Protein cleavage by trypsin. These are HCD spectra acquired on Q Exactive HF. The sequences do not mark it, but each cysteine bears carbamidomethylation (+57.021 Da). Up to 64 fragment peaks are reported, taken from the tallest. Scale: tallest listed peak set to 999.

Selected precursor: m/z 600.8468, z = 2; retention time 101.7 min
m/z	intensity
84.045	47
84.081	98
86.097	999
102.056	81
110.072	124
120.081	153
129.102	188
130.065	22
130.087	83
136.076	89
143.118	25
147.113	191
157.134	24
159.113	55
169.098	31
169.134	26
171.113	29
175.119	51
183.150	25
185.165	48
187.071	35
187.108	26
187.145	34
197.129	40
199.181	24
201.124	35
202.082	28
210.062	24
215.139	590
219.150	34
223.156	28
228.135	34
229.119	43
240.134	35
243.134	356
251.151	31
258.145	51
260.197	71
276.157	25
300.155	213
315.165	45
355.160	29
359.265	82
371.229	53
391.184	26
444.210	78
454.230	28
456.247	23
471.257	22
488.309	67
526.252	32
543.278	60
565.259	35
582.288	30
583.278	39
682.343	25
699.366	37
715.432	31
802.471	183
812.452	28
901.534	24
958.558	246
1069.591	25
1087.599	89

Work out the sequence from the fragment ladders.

A neutral mass of 1199.679 Da follows from the precursor at m/z 600.8468 with charge 2+.

y series, reading in from the C-terminus, initial value water plus a proton (19.018):
y1 147.113: +128.095 = K
y2 260.197: +113.084 = L/I
y3 359.265: +99.068 = V
y4 488.309: +129.044 = E
y6 715.432: +227.123 = perhaps A + R, or L/I + N, or Q + V (order unknown)
y7 802.471: +87.039 = S
y8 901.534: +99.063 = V
y9 958.558: +57.024 = G
y10 1087.599: +129.041 = E
Last y -> MH+ (whole peptide): 113.09 = L/I

b series read N-terminus first; origin at a proton (1.007):
b2 243.134: +242.127 = perhaps E + L/I, or K + N (order unknown)
b3 300.155: +57.021 = G

The steps fix LEGVS[227.123]EVLK, where a mass stands for residues that they leave open. Each L may be isoleucine.

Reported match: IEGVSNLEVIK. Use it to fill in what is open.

Gap 227.123 -> NL (227.127)
Whole peptide: calculated 1199.676 Da, measured 1199.679.

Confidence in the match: 0.99
Fragment ions: 86.097 imm(L/I), 215.139 a2, 243.134 b2, 958.558 y9, 300.155 b3, 147.113 y1, 129.102 y1-H2O, 802.471 y7, 84.081 imm(K-NH3), 1087.599 y10, 130.087 y1-NH3, 359.265 y3, 102.056 imm(E), 444.210 internal SNLE, 260.197 y2, 488.309 y4, 159.113 internal VS-CO, 84.045 imm(E-H2O), 315.165 internal SNL, 229.119 internal EV, 583.278 b6-NH3, 201.124 internal EV-CO, 187.071 internal EG, 228.135 internal NL, 715.432 y6, 169.098 internal VS-H2O, 582.288 b6-H2O, 202.082 internal SN, 187.108 internal VS, 1069.591 y10-H2O, 901.534 y8, 456.247 internal NLEV